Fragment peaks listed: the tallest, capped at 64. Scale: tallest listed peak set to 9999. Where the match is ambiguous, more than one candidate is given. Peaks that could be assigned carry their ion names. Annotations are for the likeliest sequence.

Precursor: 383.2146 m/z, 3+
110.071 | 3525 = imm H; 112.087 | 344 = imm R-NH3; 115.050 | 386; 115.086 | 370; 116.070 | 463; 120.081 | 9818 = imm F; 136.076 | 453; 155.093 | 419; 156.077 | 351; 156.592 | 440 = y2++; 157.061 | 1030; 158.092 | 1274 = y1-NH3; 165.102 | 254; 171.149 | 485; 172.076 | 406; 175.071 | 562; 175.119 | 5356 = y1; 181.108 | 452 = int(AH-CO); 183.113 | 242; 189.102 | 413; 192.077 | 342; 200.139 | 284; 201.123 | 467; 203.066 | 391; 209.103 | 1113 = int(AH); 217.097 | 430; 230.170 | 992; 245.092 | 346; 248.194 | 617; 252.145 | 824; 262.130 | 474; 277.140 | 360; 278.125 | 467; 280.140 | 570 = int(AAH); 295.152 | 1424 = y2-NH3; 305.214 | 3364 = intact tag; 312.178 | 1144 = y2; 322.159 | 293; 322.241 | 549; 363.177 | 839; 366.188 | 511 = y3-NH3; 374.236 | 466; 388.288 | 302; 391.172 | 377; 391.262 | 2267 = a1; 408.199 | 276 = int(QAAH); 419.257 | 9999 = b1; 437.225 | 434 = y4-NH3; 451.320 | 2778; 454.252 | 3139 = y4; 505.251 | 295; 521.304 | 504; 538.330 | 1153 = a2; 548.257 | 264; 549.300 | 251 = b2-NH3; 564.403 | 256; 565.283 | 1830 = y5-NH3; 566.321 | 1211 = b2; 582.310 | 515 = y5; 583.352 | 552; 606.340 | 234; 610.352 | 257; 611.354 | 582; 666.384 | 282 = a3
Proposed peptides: {"[TMTpro]-NFQAAHR": "high"}
Modifications: a TMTpro tag on the N-terminus
Calculated mass: 1146.6219 Da
Bonds covered: 5 of 6
Order taken from the database: none

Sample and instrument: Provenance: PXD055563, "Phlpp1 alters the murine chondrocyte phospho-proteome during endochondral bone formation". The sample originates from Mus musculus. Recorded for this sample: material: chondrocytes; extract: total protein (unenriched); fraction: 02. Enzymatic digestion was performed using trypsin. MS used: Orbitrap Fusion Lumos.